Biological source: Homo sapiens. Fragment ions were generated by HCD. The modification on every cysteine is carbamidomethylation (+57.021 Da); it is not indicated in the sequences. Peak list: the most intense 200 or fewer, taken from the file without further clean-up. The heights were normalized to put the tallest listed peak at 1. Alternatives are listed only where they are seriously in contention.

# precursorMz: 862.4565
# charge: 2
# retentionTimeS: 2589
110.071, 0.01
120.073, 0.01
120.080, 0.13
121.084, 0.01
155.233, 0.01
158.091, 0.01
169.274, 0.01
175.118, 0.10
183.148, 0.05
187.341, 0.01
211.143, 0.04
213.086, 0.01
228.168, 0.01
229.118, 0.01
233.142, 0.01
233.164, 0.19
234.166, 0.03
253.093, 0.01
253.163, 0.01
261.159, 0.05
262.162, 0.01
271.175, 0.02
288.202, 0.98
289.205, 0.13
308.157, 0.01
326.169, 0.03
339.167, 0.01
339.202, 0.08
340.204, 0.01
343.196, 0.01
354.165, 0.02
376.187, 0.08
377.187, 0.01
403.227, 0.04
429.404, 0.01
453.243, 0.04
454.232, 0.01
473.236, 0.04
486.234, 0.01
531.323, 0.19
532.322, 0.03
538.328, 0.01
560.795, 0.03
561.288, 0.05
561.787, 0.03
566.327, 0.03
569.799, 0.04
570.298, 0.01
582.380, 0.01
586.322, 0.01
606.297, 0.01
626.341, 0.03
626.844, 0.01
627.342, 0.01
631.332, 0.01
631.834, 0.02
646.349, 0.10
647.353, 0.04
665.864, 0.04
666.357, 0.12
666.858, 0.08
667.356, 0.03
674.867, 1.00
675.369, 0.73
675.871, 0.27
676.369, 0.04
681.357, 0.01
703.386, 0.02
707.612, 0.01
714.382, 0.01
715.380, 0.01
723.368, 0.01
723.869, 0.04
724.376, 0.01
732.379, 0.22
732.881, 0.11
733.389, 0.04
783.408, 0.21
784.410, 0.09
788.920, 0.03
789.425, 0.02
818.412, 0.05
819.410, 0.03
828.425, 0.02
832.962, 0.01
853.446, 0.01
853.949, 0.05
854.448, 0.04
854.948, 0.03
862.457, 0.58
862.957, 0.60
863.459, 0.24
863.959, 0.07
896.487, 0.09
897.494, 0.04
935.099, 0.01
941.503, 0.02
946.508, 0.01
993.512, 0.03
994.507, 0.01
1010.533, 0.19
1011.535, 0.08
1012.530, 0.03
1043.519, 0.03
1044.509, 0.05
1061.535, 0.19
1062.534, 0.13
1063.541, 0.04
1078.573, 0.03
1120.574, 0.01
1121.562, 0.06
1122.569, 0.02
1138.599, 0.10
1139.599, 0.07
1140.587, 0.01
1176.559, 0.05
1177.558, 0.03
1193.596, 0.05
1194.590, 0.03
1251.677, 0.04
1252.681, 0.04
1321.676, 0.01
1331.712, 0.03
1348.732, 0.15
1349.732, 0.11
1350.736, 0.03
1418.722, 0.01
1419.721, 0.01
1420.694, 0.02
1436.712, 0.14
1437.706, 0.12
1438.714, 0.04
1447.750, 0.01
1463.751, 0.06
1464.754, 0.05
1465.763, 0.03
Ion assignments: 175.118 -> y1 +R | 288.202 -> y2 +L | 403.227 -> y3 +D | 531.323 -> y4 +K | 646.349 -> y5 +D | 783.408 -> y6 +H | 896.487 -> y7 +L | 1010.533 -> y8 +N | 1138.599 -> y9 +Q | 569.799 -> y9²⁺ | 1251.677 -> y10 +L | 626.341 -> y10²⁺ | 1348.732 -> y11 +P | 674.867 -> y11²⁺ | 1463.751 -> y12 +D | 732.379 -> y12²⁺ | 788.920 -> y13²⁺ +I | 261.159 -> b2 +FI | 376.187 -> b3 +D | 473.236 -> b4 +P | 586.322 -> b5 +L | 714.382 -> b6 +Q | 828.425 -> b7 +N | 941.503 -> b8 +L | 1078.573 -> b9 +H | 1193.596 -> b10 +D | 1321.676 -> b11 +K | 1436.712 -> b12 +D | 158.091 -> y1-NH3 | 271.175 -> y2-NH3 | 993.512 -> y8-NH3 | 1120.574 -> y9-H2O | 1121.562 -> y9-NH3 | 560.795 -> y9-H2O²⁺ | 561.288 -> y9-NH3²⁺ | 1331.712 -> y11-NH3 | 665.864 -> y11-H2O²⁺ | 666.357 -> y11-NH3²⁺ | 723.368 -> y12-H2O²⁺ | 723.869 -> y12-NH3²⁺ | 1061.535 -> b9-NH3 | 1176.559 -> b10-NH3 | 233.164 -> a2 | 853.446 -> precursor-H2O²⁺ | 853.949 -> precursor-NH3²⁺ | 862.457 -> precursor²⁺ | 183.148 -> internal-PL-CO | 211.143 -> internal-PL | 213.086 -> internal-DP | 229.118 -> internal-ID | 253.093 -> internal-HD | 326.169 -> internal-IDP | 339.202 -> internal-PLQ | 453.243 -> internal-PLQN | 566.327 -> internal-PLQNL | 703.386 -> internal-PLQNLH | 110.071 -> imm H | 120.080 -> imm F | 121.084 -> imm F+i | 234.166 -> a2+i | 262.162 -> b2+i | 289.205 -> y2+i | 340.204 -> internal-PLQ+i | 377.187 -> b3+i | 532.322 -> y4+i | 561.787 -> y9-NH3²⁺+i | 570.298 -> y9²⁺+i | 626.844 -> y10²⁺+i | 627.342 -> y10²⁺+2i | 647.353 -> y5+i | 666.858 -> y11-NH3²⁺+i | 667.356 -> y11-NH3²⁺+2i | 675.369 -> y11²⁺+i | 675.871 -> y11²⁺+2i | 676.369 -> y11²⁺+3i | 715.380 -> b6+i | 724.376 -> y12-NH3²⁺+i | 732.881 -> y12²⁺+i | 784.410 -> y6+i | 789.425 -> y13²⁺+i | 854.448 -> precursor-NH3²⁺+i | 854.948 -> precursor-NH3²⁺+2i | 862.957 -> precursor²⁺+i | 863.459 -> precursor²⁺+2i | 863.959 -> precursor²⁺+3i | 897.494 -> y7+i | 994.507 -> y8-NH3+i | 1011.535 -> y8+i | 1012.530 -> y8+2i | 1062.534 -> b9-NH3+i | 1063.541 -> b9-NH3+2i | 1122.569 -> y9-NH3+i | 1139.599 -> y9+i | 1177.558 -> b10-NH3+i | 1194.590 -> b10+i | 1252.681 -> y10+i | 1349.732 -> y11+i | 1350.736 -> y11+2i | 1437.706 -> b12+i | 1438.714 -> b12+2i | 1464.754 -> y12+i | 1465.763 -> y12+2i
Peptide: FIDPLQNLHDKDLR, near certain, 99%
Mods: none
Formula: C77H122N22O23
Calculated monoisotopic mass: 1722.9053 Da
Precursor mass error: -4.0 ppm
Matched intensity: 95%
Bond coverage: 13 of 13
Protein: Endophilin-A1 (SH3GL2, Q99962)
Measured neutral mass: 1722.898 Da
Order taken from the database: none